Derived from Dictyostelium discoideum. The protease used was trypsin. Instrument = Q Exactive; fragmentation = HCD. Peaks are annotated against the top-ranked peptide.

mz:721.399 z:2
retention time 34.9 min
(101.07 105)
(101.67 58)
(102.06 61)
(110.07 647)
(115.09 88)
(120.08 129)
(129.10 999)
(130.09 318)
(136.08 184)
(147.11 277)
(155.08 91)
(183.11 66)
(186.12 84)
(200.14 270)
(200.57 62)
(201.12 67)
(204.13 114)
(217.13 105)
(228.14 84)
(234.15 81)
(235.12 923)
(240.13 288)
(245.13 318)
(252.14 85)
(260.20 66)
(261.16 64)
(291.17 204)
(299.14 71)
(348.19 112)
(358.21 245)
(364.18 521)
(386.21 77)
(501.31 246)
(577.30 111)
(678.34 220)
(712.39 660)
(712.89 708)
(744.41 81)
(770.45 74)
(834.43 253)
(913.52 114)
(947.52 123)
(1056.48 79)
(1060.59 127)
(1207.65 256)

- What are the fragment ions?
  y1+ +K 147.11, y2+ +G 204.13, y3+ +S 291.17, y7+ 577.30, y8+ +T 678.34, y10+ +GV 834.43, y11+ +I 947.52, y12+ +I 1060.59, b2+ +HP 235.12, y1-H2O+ 129.10, y1-NH3+ 130.09, y2-H2O+ 186.12, b3-H2O+ 364.18, parent-H2O++ 712.39, int. VT-H2O 183.11, int. VT 201.12, int. PF-CO 217.13, int. PF 245.13, int. FI 261.16, int. PFI 358.21, imm H 110.07, imm F 120.08, parent-H2O++ isotope 712.89

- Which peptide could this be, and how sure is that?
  {"HPFIIGVTGGTASGK": "99%"}

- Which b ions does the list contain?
  b2.

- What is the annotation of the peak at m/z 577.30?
  m/z 577.30 is y7+: the last 7 residues (GGTASGK), charge 1+.

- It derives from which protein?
  Uridine-cytidine kinase B (udkB, Q8T154), residues 14 to 28.